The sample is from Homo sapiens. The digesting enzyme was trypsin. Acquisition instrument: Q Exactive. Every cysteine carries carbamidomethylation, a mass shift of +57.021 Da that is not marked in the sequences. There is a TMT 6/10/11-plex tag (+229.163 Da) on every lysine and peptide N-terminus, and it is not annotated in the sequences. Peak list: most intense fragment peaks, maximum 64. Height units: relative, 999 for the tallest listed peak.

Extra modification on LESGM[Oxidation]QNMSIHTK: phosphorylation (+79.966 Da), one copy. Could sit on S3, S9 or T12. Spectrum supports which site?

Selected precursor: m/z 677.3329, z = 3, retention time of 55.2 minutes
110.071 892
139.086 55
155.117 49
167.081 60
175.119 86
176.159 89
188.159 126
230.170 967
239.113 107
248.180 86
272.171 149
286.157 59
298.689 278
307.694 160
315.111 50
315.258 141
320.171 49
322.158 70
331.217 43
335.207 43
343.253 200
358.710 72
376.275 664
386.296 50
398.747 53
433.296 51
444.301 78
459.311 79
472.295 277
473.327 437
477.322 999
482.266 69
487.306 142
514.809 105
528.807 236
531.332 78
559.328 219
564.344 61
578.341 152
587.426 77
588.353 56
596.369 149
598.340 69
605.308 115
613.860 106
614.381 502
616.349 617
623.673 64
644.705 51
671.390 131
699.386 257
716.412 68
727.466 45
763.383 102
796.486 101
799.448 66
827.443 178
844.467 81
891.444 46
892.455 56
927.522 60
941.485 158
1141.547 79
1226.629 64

Supporting ion data: y3++ at 307.694, y2 at 477.322 and y3 at 614.381. Fit: S9, not T12. On the basis of b3 at 559.328, b4 at 616.349 and b5 at 763.383, the site that fits is S9, not S3. The modification is located at S9, i.e. LESGM[Oxidation]QNMS[Phospho]IHTK.

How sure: 0.99
Fragment matches: 376.28 (y1 +K) | 477.32 (y2 +T) | 614.38 (y3 +H) | 307.69 (y3++) | 727.47 (y4 +I) | 343.25 (b1 +L) | 472.30 (b2 +E) | 559.33 (b3 +S) | 616.35 (b4 +G) | 763.38 (b5 +M[Oxidation]) | 891.44 (b6 +Q) | 459.31 (y2-H2O) | 596.37 (y3-H2O) | 298.69 (y3-H2O++) | 796.49 (y5-H3PO4) | 398.75 (y5-H3PO4++) | 927.52 (y6-H3PO4) | 598.34 (b4-H2O) | 699.39 (b5-CH4SO) | 827.44 (b6-CH4SO) | 941.49 (b7-CH4SO) | 315.26 (a1) | 444.30 (a2) | 531.33 (a3) | 588.35 (a4) | 239.11 (int. HT) | 110.07 (immonium H) | 230.17 (tag ion)